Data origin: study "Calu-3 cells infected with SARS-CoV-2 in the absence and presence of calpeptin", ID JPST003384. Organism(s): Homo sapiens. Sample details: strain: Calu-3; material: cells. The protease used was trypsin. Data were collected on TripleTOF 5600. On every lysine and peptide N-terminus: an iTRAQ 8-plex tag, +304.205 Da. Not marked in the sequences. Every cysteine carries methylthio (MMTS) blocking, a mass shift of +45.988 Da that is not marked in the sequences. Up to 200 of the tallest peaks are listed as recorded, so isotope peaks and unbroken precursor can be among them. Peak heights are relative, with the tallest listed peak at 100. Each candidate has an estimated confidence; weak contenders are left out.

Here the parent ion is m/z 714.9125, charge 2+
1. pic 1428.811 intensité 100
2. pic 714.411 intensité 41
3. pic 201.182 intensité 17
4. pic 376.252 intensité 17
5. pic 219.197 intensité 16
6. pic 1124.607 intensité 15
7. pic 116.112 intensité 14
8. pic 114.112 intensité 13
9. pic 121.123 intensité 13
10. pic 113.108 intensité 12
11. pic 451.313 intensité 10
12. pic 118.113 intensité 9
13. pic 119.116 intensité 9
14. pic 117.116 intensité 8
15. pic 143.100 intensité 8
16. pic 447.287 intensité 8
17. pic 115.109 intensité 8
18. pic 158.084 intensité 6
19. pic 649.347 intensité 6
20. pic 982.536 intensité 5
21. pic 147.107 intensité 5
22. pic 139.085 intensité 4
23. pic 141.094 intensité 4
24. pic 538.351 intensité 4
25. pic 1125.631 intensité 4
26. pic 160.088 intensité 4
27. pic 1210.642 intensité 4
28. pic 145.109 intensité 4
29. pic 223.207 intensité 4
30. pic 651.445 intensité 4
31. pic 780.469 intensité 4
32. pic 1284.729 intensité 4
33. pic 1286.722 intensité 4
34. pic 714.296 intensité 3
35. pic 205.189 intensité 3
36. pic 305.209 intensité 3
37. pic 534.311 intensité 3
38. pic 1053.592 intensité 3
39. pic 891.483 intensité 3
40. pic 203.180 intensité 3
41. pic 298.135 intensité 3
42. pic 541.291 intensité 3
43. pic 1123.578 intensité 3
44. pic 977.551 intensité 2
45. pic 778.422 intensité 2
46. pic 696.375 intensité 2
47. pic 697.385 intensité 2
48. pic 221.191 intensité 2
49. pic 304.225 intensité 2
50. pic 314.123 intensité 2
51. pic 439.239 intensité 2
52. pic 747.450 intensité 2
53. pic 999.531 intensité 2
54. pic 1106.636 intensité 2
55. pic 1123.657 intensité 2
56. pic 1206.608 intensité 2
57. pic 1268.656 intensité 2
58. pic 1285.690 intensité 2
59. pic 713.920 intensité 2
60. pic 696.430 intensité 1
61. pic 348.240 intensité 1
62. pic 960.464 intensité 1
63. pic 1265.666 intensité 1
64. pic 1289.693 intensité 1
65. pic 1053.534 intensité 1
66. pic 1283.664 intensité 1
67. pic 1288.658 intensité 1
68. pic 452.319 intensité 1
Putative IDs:
* AASDELSK - 99%
Modifications: only the fixed ones
Molecular formula: C47[13C]14H105N15[15N]2O21
Calculated monoisotopic mass: 1427.8081 Da
Mass error: +1.6 ppm
Matched intensity: 55%
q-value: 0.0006
From protein: Vinculin (VCL, P18206)
Protein positions: 785-792
Protein's organism: Homo sapiens
Measured neutral mass: 1427.810 Da
Residues whose order the peaks leave open: none
Ion assignments:
451.313: y1
538.351: y2
651.445: y3
780.469: y4
982.536: y6
1053.592: y7
376.252: b1
447.287: b2
534.311: b3
649.347: b4
891.483: b6
1428.811: precursor
113.108: reporter
114.112: reporter
115.109: reporter
116.112: reporter
117.116: reporter
118.113: reporter
119.116: reporter
121.123: reporter
452.319: y1 13C